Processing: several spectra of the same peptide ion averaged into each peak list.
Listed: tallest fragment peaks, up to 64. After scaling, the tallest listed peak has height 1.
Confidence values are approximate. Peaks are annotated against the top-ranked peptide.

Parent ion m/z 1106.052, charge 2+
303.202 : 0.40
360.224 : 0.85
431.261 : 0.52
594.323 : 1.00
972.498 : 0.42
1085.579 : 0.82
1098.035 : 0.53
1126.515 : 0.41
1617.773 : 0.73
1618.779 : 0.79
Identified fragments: y3 +GVK = 303.202 | y4 +G = 360.224 | y5 +A = 431.261 | y6 +Y = 594.323 | y11 = 1126.515 | b8 = 972.498 | b9 +I = 1085.579 | b14 = 1617.773 | b14 iso1 = 1618.779
Sequence: RFNVNNNIISAQMDYAGGVK, probability 0.90
Modifications: none; Elemental formula: C95H151N29O30S; Organism: Escherichia coli

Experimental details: The biological material was derived from Escherichia coli. Fragmentation by HCD.